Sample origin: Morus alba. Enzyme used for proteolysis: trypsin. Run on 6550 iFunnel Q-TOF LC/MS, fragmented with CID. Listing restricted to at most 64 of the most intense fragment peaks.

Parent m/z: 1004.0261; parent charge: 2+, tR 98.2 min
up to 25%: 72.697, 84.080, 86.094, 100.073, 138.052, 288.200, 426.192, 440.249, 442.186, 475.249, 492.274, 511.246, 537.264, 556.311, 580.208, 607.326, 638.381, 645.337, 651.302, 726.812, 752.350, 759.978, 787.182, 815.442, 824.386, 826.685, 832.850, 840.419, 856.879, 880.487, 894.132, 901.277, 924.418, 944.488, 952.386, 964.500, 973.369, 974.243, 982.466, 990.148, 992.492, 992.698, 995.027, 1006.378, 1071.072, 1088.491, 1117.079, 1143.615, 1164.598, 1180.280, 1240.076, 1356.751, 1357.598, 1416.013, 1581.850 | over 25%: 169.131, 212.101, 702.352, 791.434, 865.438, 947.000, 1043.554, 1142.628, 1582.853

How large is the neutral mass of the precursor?
The value is 2006.038 Da, the product of (m/z − 1.00728) and 2.

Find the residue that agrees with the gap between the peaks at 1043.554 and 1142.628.
Difference 99.074, in line with valine (V) (residue mass 99.068).

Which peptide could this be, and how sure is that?
GGPVDPQTLVVELGPMEIR
Probability correct: 90%

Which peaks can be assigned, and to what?
L/I immonium = 86.094; b3 = 212.101; y2 = 288.200; b5 = 426.192; internal-PQTL = 440.249; internal-DPQT = 442.186; internal-PVDPQ = 537.264; internal-PQTLVV = 638.381; y5 = 645.337; b7 = 651.302; y6 = 702.352; b8 = 752.350; y14(2+) = 791.434; y7 = 815.442; y15-17(2+) = 840.419; b9 = 865.438; y8 = 944.488; y17(2+) = 947.000; b10 = 964.500; precursor-18(2+) = 995.027; y9 = 1043.554; y10 = 1142.628; y12 = 1356.751; y14 = 1581.850; y14+i = 1582.853